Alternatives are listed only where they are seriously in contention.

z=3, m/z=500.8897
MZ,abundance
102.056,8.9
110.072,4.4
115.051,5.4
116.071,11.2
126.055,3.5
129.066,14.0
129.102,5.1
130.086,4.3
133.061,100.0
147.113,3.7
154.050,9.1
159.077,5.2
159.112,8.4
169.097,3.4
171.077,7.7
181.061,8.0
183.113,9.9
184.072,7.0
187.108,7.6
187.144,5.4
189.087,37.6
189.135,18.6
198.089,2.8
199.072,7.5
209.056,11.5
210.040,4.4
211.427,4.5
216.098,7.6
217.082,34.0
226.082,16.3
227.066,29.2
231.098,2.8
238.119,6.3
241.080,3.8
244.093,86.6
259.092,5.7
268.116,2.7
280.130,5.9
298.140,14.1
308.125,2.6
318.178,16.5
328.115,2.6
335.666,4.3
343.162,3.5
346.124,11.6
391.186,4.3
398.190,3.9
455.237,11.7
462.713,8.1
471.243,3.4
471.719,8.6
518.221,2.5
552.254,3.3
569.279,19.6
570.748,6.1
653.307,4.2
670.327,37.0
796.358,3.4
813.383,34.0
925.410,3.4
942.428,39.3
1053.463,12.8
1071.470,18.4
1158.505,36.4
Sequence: DQVSEEE(me)TNHER(me) - 75%; alternatively DQVSEEE(me)TNHE(me)R - 15%
The peaks do not settle the modification site.
Protein match: Elongation factor Ts (tsf, P80700)
Species: Bacillus subtilis
Matched peaks for the first candidate:
244.093,b2+
942.428,y7+
189.087,int. SE-CO
670.327,y5+
1158.505,y9+
813.383,y6+
217.082,int. SE
227.066,b2-NH3+
569.279,y4+
189.135,y1+
1071.470,y8+
318.178,y2+
226.082,b2-H2O+
1053.463,y8-H2O+
455.237,y3+
346.124,int. SEE
102.056,Imm-E
471.719,y7++
159.112,int. VS-CO
462.713,y7-H2O++
187.108,int. VS
216.098,a2+
199.072,int. SE-H2O
570.748,y9-H2O++
259.092,int. EE
110.072,Imm-H
335.666,y5++
653.307,y5-NH3+
398.190,y6-H2O++
241.080,int. EE-H2O
343.162,b3+
796.358,y6-NH3+
925.410,y7-NH3+
169.097,int. VS-H2O
552.254,y4-NH3+
231.098,int. EE-CO
328.115,int. SEE-H2O

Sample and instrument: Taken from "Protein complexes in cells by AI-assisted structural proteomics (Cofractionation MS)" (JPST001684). The specimen is from Bacillus subtilis subsp. subtilis str. 168. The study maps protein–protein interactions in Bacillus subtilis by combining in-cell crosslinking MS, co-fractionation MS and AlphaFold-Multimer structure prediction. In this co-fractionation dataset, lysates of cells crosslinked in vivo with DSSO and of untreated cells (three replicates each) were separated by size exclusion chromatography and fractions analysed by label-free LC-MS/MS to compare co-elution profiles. Sample conditions: strain: 168. The digestion used trypsin. The instrument in this experiment was Q Exactive.